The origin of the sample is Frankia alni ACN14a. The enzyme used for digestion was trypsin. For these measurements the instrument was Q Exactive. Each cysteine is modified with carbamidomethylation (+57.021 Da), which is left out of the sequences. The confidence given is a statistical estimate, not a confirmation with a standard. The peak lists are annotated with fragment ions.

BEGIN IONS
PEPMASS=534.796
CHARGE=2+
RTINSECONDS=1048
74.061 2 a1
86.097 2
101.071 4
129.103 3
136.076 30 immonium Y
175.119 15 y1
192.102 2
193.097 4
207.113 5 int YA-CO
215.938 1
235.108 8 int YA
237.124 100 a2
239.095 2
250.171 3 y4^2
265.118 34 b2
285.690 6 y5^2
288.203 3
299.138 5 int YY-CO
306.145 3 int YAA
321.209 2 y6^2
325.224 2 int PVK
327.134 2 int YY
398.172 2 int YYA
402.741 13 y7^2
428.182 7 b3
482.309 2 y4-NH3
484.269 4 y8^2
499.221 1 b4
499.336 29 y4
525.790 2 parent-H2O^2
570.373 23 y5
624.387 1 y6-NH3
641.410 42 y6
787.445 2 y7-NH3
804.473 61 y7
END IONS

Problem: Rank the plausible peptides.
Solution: TYYAAPVKR
Probability: 0.99

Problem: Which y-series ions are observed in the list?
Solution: y1, y4, y5, y6, y7 and y8.

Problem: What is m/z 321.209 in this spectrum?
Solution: The peak at m/z 321.209 comes from y6^2, that is, the last 6 residues (AAPVKR), charge 2+.